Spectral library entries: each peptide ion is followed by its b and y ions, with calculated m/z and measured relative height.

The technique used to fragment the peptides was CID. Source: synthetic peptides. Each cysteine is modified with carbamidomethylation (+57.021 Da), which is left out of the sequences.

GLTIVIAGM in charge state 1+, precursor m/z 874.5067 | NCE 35
272.160 [1%] b3,
385.245 [5%] b4,
391.201 [4%] y4,
484.313 [29%] b5,
490.269 [6%] y5,
597.397 [43%] b6,
603.353 [4%] y6,
668.434 [100%] b7,
704.401 [5%] y7,
725.456 [92%] b8

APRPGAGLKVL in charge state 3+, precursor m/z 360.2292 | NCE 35
132.102 [5%] y1,
169.097 [3%] b2,
231.170 [4%] y2,
236.678 [4%] y4++,
240.140 [4%] b5++,
265.189 [20%] y5++,
275.658 [27%] b6++,
300.708 [7%] y6++,
304.169 [15%] b7++,
325.198 [8%] b3,
377.745 [4%] y8++,
424.759 [7%] b9++,
455.795 [30%] y9++,
472.349 [8%] y4,
474.293 [38%] b10++,
479.272 [11%] b5,
504.322 [100%] y10++,
529.371 [22%] y5,
550.310 [15%] b6,
607.331 [3%] b7,
720.415 [3%] b8

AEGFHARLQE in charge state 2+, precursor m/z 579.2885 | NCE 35
201.087 [7%] b2,
258.108 [16%] b3,
276.119 [4%] y2,
377.204 [64%] y6++,
385.191 [4%] b7++,
389.203 [4%] y3,
405.177 [4%] b4,
441.733 [8%] b8++,
450.738 [21%] y7++,
479.249 [92%] y8++,
505.762 [100%] b9++,
542.236 [27%] b5,
543.770 [15%] y9++,
545.304 [26%] y4,
613.273 [11%] b6,
616.341 [59%] y5,
753.400 [61%] y6,
769.374 [13%] b7,
882.458 [14%] b8,
900.469 [3%] y7,
957.490 [18%] y8,
1010.517 [3%] b9

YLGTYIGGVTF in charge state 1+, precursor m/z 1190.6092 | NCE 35
435.224 [5%] b4,
480.245 [5%] y5,
593.329 [21%] y6,
598.287 [12%] b5,
711.371 [24%] b6,
756.393 [14%] y7,
768.393 [10%] b7,
825.414 [10%] b8,
857.440 [5%] y8,
914.462 [12%] y9,
924.483 [86%] b9,
1025.530 [100%] b10,
1027.546 [2%] y10

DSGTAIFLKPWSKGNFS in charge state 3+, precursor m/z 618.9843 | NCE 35
203.066 [4%] b2,
361.135 [8%] b4,
432.173 [10%] b5,
461.725 [49%] y8++,
467.256 [2%] b9++,
525.772 [19%] y9++,
545.257 [25%] b6,
552.278 [3%] y5,
582.314 [20%] y10++,
639.310 [2%] y6,
652.338 [1%] b12++,
655.848 [58%] y11++,
692.325 [5%] b7,
712.390 [100%] y12++,
747.909 [77%] y13++,
798.433 [17%] y14++,
801.917 [1%] b15++,
805.409 [15%] b8,
825.389 [2%] y7,
826.943 [84%] y15++,
875.452 [17%] b16++,
922.442 [20%] y8,
933.504 [9%] b9

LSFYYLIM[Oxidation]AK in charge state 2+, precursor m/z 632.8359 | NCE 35
201.123 [28%] b2,
218.150 [3%] y2,
296.180 [7%] y5++,
348.192 [13%] b3,
365.185 [42%] y3,
377.712 [7%] y6++,
459.244 [12%] y7++,
478.269 [73%] y4,
511.255 [59%] b4,
532.778 [98%] y8++,
576.294 [100%] y9++,
591.353 [76%] y5,
674.318 [53%] b5,
754.417 [82%] y6,
787.403 [39%] b6,
900.487 [19%] b7,
917.480 [38%] y7,
1047.522 [16%] b8,
1064.548 [57%] y8,
1118.559 [36%] b9,
1151.581 [20%] y9

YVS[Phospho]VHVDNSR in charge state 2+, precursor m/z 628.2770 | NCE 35
175.119 [1%] y1,
262.151 [7%] y2,
263.139 [21%] b2,
295.648 [8%] y5++,
333.636 [6%] b5++,
364.178 [5%] y6++,
376.194 [42%] y3,
383.170 [13%] b6++,
413.712 [22%] y7++,
430.137 [13%] b3,
440.684 [17%] b7++,
491.221 [58%] y4,
497.211 [100%] y8++,
529.206 [9%] b4,
541.221 [10%] b9++,
546.745 [6%] y9++,
590.289 [36%] y5,
666.265 [11%] b5,
727.348 [95%] y6,
765.333 [24%] b6,
826.417 [41%] y7,
880.360 [16%] b7,
993.415 [17%] y8,
994.403 [6%] b8,
1081.435 [4%] b9,
1092.483 [1%] y9

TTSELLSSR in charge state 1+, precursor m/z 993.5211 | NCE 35
349.183 [5%] y3,
419.177 [4%] b4,
462.267 [6%] y4,
532.261 [9%] b5,
575.351 [100%] y5,
645.345 [8%] b6,
704.394 [7%] y6,
732.377 [3%] b7,
791.426 [11%] y7,
892.473 [7%] y8

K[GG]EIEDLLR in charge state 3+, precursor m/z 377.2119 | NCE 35
175.119 [26%] y1,
201.147 [4%] y3++,
258.661 [19%] y4++,
288.203 [35%] y2,
307.661 [22%] b4++,
323.182 [7%] y5++,
365.174 [34%] b5++,
372.188 [7%] b2,
401.287 [9%] y3,
421.716 [24%] b6++,
444.245 [100%] y7++,
478.258 [85%] b7++,
485.272 [10%] b3,
516.314 [29%] y4,
614.314 [6%] b4,
645.357 [6%] y5,
729.341 [6%] b5

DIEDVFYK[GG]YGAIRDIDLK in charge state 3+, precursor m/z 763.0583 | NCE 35
229.118 [7%] b2,
244.658 [4%] y4++,
260.197 [25%] y2,
302.171 [2%] y5++,
358.161 [9%] b3,
375.224 [6%] y3,
380.222 [3%] y6++,
436.764 [3%] y7++,
472.282 [7%] y8++,
473.188 [23%] b4,
488.308 [10%] y4,
500.793 [12%] y9++,
562.767 [4%] b8++,
572.256 [20%] b5,
582.325 [17%] y10++,
603.335 [7%] y5,
644.298 [10%] b9++,
672.809 [11%] b10++,
703.394 [35%] y11++,
708.328 [7%] b11++,
719.325 [29%] b6,
784.925 [38%] y12++,
842.920 [11%] b13++,
858.459 [85%] y13++,
872.520 [9%] y7,
882.388 [9%] b7,
900.434 [21%] b14++,
907.994 [53%] y14++,
943.557 [7%] y8,
956.976 [19%] b15++,
965.507 [100%] y15++,
1000.579 [9%] y9,
1014.489 [97%] b16++,
1030.028 [66%] y16++,
1071.031 [9%] b17++,
1086.570 [4%] y17++,
1124.526 [4%] b8,
1163.642 [3%] y10,
1287.589 [2%] b9,
1415.648 [1%] b11,
1799.860 [3%] b14

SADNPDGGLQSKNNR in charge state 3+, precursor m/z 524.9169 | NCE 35
159.076 [4%] b2,
274.103 [4%] b3,
309.670 [1%] y5++,
373.699 [2%] y6++,
388.146 [9%] b4,
430.241 [1%] y7++,
458.752 [3%] y8++,
487.262 [8%] y9++,
544.776 [3%] y10++,
593.302 [100%] y11++,
650.324 [15%] y12++,
699.816 [3%] b14++,
707.837 [59%] y13++,
743.356 [2%] y14++

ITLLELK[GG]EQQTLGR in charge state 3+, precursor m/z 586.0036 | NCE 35
215.139 [11%] b2,
232.140 [9%] y2,
287.669 [1%] y5++,
328.223 [6%] b3,
345.224 [7%] y3,
351.698 [2%] y6++,
416.220 [12%] y7++,
441.307 [7%] b4,
446.272 [21%] y4,
527.811 [4%] b8++,
537.289 [26%] y8++,
570.350 [10%] b5,
574.331 [32%] y5,
591.840 [1%] b9++,
593.831 [9%] y9++,
655.869 [6%] b10++,
658.352 [26%] y10++,
683.434 [10%] b6,
702.389 [6%] y6,
706.393 [8%] b11++,
714.894 [59%] y11++,
762.935 [16%] b12++,
771.436 [100%] y12++,
821.960 [41%] y13++,
831.432 [6%] y7,
925.572 [12%] b7,
1054.614 [3%] b8

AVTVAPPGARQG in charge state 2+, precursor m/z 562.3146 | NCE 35
272.160 [3%] b3,
341.685 [7%] y7++,
360.199 [1%] y3,
371.229 [7%] b4,
377.204 [2%] y8++,
426.738 [1%] y9++,
442.266 [39%] b5,
477.262 [10%] y10++,
524.799 [4%] b11++,
539.319 [2%] b6,
585.310 [2%] y6,
682.363 [100%] y7,
753.400 [19%] y8,
852.469 [3%] y9,
953.516 [2%] y10